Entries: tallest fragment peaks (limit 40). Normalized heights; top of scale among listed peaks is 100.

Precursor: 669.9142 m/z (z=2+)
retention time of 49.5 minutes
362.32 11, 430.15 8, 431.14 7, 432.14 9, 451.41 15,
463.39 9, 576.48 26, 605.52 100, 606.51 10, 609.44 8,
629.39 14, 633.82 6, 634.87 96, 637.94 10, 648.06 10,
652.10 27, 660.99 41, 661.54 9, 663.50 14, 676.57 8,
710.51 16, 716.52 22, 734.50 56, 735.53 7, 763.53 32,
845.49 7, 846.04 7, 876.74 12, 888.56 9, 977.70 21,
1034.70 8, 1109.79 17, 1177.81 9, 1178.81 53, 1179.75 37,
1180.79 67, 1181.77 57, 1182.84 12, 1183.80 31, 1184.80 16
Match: (+304.21)-GTISAPGK(+304.21)
Confidence: high
Modifications: a TMTpro tag on the N-terminus and a TMTpro tag on K8
Error: -1.9 ppm
Species: Homo sapiens
Neutral mass: 1337.814 Da
Peak annotations:
- 451.41: y1
- 605.52: y3
- 676.57: y4
- 763.53: y5
- 876.74: y6
- 977.70: y7
- 362.32: b1
- 463.39: b2
- 576.48: b3
- 663.50: b4
- 734.50: b5
- 888.56: b7
- 716.52: b5-H2O
- 660.99: prec-H2O^2
- 606.51: y3 13C
- 735.53: b5 13C

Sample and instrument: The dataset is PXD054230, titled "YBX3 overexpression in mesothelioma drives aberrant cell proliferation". Derived from Homo sapiens. Sample details: material: cultured cells; extract: OOPS interface (RNA-bound proteins); mixed conditions: mesothelioma patient-derived cell lines 7T, 8T, 13T and healthy primary control cells. Protease: trypsin. Spectra were recorded on Orbitrap Fusion Lumos using CID fragmentation. Low-resolution MS/MS; allow 0.5 m/z on fragment masses.